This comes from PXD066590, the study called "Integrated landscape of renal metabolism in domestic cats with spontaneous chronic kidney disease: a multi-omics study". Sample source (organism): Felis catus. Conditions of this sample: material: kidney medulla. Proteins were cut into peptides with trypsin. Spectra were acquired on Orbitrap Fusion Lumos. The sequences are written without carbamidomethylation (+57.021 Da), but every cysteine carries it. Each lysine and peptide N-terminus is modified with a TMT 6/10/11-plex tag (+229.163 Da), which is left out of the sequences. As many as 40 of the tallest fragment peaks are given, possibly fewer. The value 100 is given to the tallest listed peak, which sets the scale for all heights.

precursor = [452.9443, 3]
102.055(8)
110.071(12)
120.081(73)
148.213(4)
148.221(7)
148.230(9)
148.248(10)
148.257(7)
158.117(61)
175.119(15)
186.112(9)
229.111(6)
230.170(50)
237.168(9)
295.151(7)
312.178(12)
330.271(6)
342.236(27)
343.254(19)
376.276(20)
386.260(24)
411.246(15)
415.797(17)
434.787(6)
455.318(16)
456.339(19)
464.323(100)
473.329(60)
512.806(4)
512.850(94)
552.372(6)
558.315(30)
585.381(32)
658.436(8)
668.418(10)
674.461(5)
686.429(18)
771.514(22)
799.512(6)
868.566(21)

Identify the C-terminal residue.
Arginine, symbol R.

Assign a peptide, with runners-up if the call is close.
LLETLFVHR (almost certain, 99%)

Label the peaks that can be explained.
120.081 immonium F, 230.170 tag ion, 585.381 b3, 558.315 y4, 771.514 a5, 456.339 b2, 343.254 b1, 686.429 b4, 411.246 y3, 175.119 y1, 110.071 immonium H, 312.178 y2, 668.418 b4-H2O, 658.436 a4, 102.055 immonium E, 295.151 y2-NH3, 799.512 b5

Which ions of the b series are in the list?
b1, b2, b3, b4 and b5.

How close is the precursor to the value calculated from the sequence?
Using the theoretical m/z of 452.9449, one obtains an error of -1.3 ppm.